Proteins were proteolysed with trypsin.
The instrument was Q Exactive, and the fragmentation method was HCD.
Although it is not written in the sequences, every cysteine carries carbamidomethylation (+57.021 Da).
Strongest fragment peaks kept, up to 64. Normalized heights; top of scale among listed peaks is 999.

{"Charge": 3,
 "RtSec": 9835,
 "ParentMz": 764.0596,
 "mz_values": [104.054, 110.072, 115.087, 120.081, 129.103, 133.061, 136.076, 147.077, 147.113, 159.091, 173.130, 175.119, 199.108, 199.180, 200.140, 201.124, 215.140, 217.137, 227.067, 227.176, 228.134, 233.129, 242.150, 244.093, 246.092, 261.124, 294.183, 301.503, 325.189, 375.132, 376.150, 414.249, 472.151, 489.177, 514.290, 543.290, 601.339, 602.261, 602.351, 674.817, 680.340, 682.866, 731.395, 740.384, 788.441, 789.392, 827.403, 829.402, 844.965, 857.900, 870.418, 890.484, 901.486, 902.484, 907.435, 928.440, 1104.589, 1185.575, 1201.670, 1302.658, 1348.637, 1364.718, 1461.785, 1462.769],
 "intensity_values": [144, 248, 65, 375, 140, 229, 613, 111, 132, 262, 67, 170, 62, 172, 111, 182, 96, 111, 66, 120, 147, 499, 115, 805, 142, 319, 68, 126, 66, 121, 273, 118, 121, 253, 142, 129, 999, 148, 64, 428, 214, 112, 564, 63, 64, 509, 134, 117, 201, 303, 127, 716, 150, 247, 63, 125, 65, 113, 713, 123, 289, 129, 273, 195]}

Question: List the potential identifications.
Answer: DQMNIGGLPYPTLPLHEAPAR
Estimated probability: 0.99

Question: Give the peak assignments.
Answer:
| m/z | ion |
|---|---|
| 104.054 | Imm-M |
| 110.072 | Imm-H |
| 136.076 | Imm-Y |
| 175.119 | y1 |
| 199.108 | int(PT) |
| 200.140 | int(NI-28) |
| 215.140 | int(TL) |
| 227.067 | b2-17 |
| 228.134 | int(NI) |
| 233.129 | int(PY-28) |
| 244.093 | b2 |
| 246.092 | int(MN) |
| 261.124 | int(PY) |
| 325.189 | int(GGLP) |
| 375.132 | b3 |
| 414.249 | y4 |
| 472.151 | b4-17 |
| 489.177 | b4 |
| 543.290 | y5 |
| 601.339 | y11^2 |
| 602.261 | b5 |
| 680.340 | y6 |
| 682.866 | y12^2 |
| 731.395 | y13^2 |
| 844.965 | y16^2 |
| 890.484 | y8 |
| 1201.670 | y11 |
| 1364.718 | y12 |
| 1461.785 | y13 |